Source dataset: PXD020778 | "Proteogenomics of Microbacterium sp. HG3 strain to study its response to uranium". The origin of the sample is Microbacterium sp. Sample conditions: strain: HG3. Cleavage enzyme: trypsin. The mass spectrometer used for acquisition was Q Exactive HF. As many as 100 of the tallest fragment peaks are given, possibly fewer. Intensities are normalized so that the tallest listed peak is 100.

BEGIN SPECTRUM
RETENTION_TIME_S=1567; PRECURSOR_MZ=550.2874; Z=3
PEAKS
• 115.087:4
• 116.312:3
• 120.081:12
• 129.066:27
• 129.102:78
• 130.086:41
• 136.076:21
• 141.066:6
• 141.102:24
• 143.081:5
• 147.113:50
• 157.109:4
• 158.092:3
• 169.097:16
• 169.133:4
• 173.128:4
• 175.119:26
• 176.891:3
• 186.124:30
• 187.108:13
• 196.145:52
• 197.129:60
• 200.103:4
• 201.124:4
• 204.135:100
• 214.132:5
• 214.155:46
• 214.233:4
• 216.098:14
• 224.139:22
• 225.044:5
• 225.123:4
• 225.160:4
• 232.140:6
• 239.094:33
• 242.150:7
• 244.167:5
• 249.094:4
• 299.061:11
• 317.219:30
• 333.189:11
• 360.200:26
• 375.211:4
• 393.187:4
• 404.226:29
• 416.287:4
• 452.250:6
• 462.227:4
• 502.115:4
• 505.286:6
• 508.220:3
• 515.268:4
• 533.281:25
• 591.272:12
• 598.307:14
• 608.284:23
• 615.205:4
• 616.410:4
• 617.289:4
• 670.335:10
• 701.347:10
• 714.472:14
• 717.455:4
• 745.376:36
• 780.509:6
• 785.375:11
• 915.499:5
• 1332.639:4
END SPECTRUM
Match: RAFGTHDM(ox)TLSVIGK
Probability correct: 99%
Other candidates: none close
Mods: oxidation on M8
Elemental formula: C71H117N21O22S
Theoretical neutral mass: 1647.8403 Da
Precursor error: +0.1 ppm
Matched intensity: 43%
Cleavages seen: 10 of 14
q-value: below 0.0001
Precursor neutral mass: 1647.840 Da
Annotated peaks: 147.113 y1; 204.135 y2; 317.219 y3; 416.287 y4; 616.410 y6; 717.455 y7; 375.211 b3; 533.281 b5; 670.335 b6; 785.375 b7; 393.187 b7++; 617.289 b11++; 1332.639 b12; 129.102 y1-H2O; 130.086 y1-NH3; 186.124 y2-H2O; 187.108 y2-NH3; 515.268 b5-H2O; 508.220 b9-H2O++; 608.284 b11-H2O++; 505.286 a5; 120.081 imm(F)